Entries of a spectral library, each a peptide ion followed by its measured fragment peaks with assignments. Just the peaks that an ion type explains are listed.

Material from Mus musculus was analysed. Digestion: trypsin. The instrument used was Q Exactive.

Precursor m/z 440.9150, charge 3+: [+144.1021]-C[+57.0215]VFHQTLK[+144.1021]
101.07 104 imm Q
110.07 825 imm H
120.08 262 imm F
133.04 35 imm C(cam)
145.11 188 tag ion
257.14 38 int. FH-CO
266.12 34 int. HQ
277.14 97 a1
285.14 38 int. FH
291.21 999 y1
305.14 375 b1
308.20 82 y4-H2O 2+
344.67 66 b4 2+
376.21 104 a2
385.74 26 y5 2+
404.21 498 b2
404.30 409 y2
408.70 50 b5 2+
435.24 29 precursor-NH3 3+
487.34 33 y3-H2O
505.35 286 y3
523.28 245 a3
551.28 541 b3
615.40 47 y4-H2O
616.38 215 y4-NH3
633.41 64 y4
660.34 100 a4
688.34 67 b4
ID confidence: 0.99

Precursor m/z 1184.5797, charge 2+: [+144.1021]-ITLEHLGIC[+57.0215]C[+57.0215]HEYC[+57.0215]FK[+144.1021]
110.07 221 imm H
133.04 111 imm C(cam)
136.07 103 imm Y
145.11 566 tag ion
258.19 264 b1
291.21 610 y1
359.24 394 b2
380.19 144 int. LEH
438.28 321 y2
444.33 160 a3
472.33 475 b3
598.32 205 y3
601.37 999 b4
710.43 233 a5
738.43 341 b5
761.38 367 y4
872.41 180 y5-H2O
890.42 279 y5
908.54 237 b7
ID confidence: 0.99

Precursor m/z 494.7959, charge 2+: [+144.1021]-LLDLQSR
101.07 62 imm Q
112.09 61 imm R-NH3
145.11 999 tag ion
158.09 178 y1-NH3
175.12 503 y1
230.20 285 a1
245.12 65 y2-NH3
258.19 396 b1
342.20 165 int. LDL
371.28 72 b2
390.21 55 y3
485.29 47 y4-H2O
486.30 337 b3
503.29 621 y4
599.39 201 b4
618.32 198 y5
731.41 586 y6
ID confidence: 0.95

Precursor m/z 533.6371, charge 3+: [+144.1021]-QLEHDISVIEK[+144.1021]
110.07 247 imm H
145.11 240 tag ion
201.12 156 int. IS
229.12 39 int. DI
243.13 30 int. LE
245.17 49 a1
253.09 72 int. HD
273.17 169 b1
291.21 979 y1
326.68 315 b4 2+
375.19 38 b5-H2O 2+
384.19 999 b5 2+
386.25 84 b2
402.25 209 y2-H2O
420.26 315 y2
440.74 56 b6 2+
475.25 268 b7-H2O 2+
484.25 100 b7 2+
487.30 33 a3
515.30 386 b3
632.41 145 y4
652.35 62 b4
719.44 224 y5
767.38 208 b5
832.53 33 y6
949.49 37 b7-H2O
ID confidence: 0.99